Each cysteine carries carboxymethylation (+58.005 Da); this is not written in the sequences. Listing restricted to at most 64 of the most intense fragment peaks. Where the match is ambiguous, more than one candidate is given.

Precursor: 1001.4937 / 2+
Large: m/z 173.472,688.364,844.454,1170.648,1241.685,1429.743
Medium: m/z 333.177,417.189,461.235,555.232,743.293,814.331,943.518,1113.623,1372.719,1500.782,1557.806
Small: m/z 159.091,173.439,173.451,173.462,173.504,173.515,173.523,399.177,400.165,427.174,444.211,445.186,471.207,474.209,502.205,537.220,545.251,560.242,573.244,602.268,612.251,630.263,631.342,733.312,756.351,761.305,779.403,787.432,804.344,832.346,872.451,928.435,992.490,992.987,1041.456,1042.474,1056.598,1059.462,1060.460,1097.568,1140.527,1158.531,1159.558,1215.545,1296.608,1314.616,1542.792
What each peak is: 333.177 -> y3 | 461.235 -> y4 | 631.342 -> y6 | 688.364 -> y7 | 787.432 -> y8 | 844.454 -> y9 | 943.518 -> y10 | 1056.598 -> y11 | 1113.623 -> y12 | 1170.648 -> y13 | 1241.685 -> y14 | 1372.719 -> y15 | 1429.743 -> y16 | 1500.782 -> y17 | 1557.806 -> y18 | 779.403 -> y18²⁺ | 872.451 -> y19²⁺ | 445.186 -> b5 | 502.205 -> b6 | 573.244 -> b7 | 630.263 -> b8 | 761.305 -> b9 | 832.346 -> b10 | 1059.462 -> b13 | 1158.531 -> b14 | 1215.545 -> b15 | 1314.616 -> b16 | 444.211 -> y4-NH3 | 427.174 -> b5-H2O | 555.232 -> b7-H2O | 612.251 -> b8-H2O | 743.293 -> b9-H2O | 814.331 -> b10-H2O | 1041.456 -> b13-H2O | 1140.527 -> b14-H2O | 1296.608 -> b16-H2O | 417.189 -> a5 | 474.209 -> a6 | 602.268 -> a8 | 733.312 -> a9 | 804.344 -> a10 | 992.490 -> p-H2O²⁺ | 992.987 -> p-NH3²⁺ | 159.091 -> immonium W | 1060.460 -> b13 isotope
Proposed sequence: GGSGWGAGMAGGLVGVGGIQGEK
Estimated probability: 0.99
Alternative assignments: none in contention
PTMs: none
Molecular formula: C85H136N26O28S
Calculated mass: 2000.9738 Da
Precursor error: -0.5 ppm
Explained intensity: 82%
Bond coverage: 16 of 22
Protein: Keratin 18 (KRT18, A0A5G2RBD3)
Protein's organism: Sus scrofa
Precursor neutral mass: 2000.973 Da

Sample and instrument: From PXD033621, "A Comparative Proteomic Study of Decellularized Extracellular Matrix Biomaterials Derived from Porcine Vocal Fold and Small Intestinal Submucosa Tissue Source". Sample origin: Sus scrofa. Digestion protease: trypsin. Instrument: Orbitrap Fusion.